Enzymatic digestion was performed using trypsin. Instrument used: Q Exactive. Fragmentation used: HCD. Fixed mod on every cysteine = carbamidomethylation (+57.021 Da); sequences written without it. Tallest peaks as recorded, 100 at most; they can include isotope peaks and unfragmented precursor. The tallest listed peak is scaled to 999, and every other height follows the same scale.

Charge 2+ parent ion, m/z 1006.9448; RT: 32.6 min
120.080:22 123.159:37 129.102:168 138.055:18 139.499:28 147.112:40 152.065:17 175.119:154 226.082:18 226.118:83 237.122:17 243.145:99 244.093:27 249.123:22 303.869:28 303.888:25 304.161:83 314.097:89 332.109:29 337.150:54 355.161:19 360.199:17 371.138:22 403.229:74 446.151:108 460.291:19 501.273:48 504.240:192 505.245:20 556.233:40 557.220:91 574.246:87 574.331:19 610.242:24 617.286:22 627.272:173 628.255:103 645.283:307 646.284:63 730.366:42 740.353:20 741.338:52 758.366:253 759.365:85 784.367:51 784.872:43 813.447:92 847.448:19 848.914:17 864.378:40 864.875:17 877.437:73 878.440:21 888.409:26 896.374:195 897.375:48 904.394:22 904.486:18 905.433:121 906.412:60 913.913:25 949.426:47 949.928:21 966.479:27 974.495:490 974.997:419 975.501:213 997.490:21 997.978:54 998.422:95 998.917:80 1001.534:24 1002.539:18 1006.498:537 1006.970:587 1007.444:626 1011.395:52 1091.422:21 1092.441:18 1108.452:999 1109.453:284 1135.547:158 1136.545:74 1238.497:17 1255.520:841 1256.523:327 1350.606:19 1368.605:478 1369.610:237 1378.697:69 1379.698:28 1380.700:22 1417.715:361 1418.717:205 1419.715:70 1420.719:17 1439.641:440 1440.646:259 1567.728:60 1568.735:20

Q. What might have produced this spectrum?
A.
- DSENKAIFPDNYDAEER 0.99

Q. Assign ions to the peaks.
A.
imm(F)	120.080
y1	175.119
internal-EN-H2O	226.082
internal-NK	243.145
internal-EN	244.093
y2	304.161
b3-H2O	314.097
b3	332.109
b4	446.151
internal-KAIF	460.291
y4	504.240
y4 13C	505.245
b5-H2O	556.233
b5-NH3	557.220
b5	574.246
a6	617.286
b6-H2O	627.272
b6	645.283
b6 13C	646.284
b7-H2O	740.353
b7-NH3	741.338
b7	758.366
b7 13C	759.365
y13^2	784.367
y13^2 13C	784.872
a8	877.437
a8 13C	878.440
b8-NH3	888.409
y7	896.374
y7 13C	897.375
b8	905.433
y16^2	949.426
y16^2 13C	949.928
prec-NH3^2	998.422
prec-NH3^2 13C	998.917
y8	1011.395
y9-NH3	1091.422
y9	1108.452
y9 13C	1109.453
y10-NH3	1238.497
y10	1255.520
y10 13C	1256.523
y11	1368.605
y11 13C	1369.610
y12	1439.641
y12 13C	1440.646
y13	1567.728
y13 13C	1568.735